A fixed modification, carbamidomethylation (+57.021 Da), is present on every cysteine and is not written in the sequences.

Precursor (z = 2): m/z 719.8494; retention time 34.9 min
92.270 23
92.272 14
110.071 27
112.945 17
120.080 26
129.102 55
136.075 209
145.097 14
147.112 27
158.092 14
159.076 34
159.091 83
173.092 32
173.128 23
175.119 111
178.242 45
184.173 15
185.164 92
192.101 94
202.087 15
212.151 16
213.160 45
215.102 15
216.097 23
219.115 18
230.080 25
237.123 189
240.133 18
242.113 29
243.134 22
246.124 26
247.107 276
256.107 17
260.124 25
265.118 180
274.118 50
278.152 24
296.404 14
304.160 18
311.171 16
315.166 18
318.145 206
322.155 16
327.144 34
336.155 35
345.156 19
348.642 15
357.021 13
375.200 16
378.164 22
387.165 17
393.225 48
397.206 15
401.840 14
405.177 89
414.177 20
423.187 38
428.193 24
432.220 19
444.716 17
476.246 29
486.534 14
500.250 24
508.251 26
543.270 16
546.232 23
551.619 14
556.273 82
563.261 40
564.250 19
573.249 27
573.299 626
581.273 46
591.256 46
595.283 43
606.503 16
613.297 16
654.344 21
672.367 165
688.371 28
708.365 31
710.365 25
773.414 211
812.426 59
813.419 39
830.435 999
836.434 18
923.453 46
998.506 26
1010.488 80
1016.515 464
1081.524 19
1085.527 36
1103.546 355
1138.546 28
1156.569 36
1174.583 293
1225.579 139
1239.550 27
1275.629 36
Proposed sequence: YTASWGTVPTAER - 99%
PTMs: none | Chemical formula: C64H95N17O21 | Calculated mass: 1437.6888 Da | Precursor error: -3.2 ppm | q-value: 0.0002 | Taxon: Prevotella intermedia
Peak labels: 136.075 = immonium Y, 145.097 = int(TA-CO), 158.092 = y1-NH3, 159.076 = int(AS), 159.091 = immonium W, 173.092 = int(TA), 175.119 = y1, 237.123 = a2, 242.113 = int(TAS-H2O), 246.124 = int(SW-CO), 247.107 = b2-H2O, 256.107 = int(SW-H2O), 260.124 = int(TAS), 265.118 = b2, 274.118 = int(SW), 304.160 = y2, 318.145 = b3-H2O, 327.144 = int(ASW-H2O), 336.155 = b3, 345.156 = int(ASW), 375.200 = y3, 405.177 = b4-H2O, 423.187 = b4, 476.246 = y4, 500.250 = y9-NH3++, 543.270 = y10-H2O++, 556.273 = y5-NH3, 573.299 = y5, 591.256 = b5-H2O, 672.367 = y6, 773.414 = y7, 812.426 = y8-H2O, 830.435 = y8, 998.506 = y9-H2O, 1016.515 = y9, 1085.527 = y10-H2O, 1103.546 = y10, 1156.569 = y11-H2O, 1174.583 = y11, 1275.629 = y12
Further peaks fit a co-eluting peptide: VISGASSQLSDAFR, charge 2, m/z 719.37; its peaks: 213.160 = b2, 393.225 = y3, 508.251 = y4, 595.283 = y5, 708.365 = y6, 923.453 = y8, 1010.488 = y9, 1081.524 = y10, 1138.546 = y11, 1225.579 = y12

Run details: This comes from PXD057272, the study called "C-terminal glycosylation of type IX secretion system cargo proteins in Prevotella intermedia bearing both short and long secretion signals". Organism(s): Prevotella intermedia ATCC 25611 = DSM 20706. Recorded for this sample: strain: ATCC 25611; medium: brain-heart infusion and tryptic soy broth with hemin, vitamin K and cysteine; time: 24 h growth. Proteolysis: trypsin. Tandem mass spectra were obtained on Orbitrap Fusion Lumos by means of HCD fragmentation.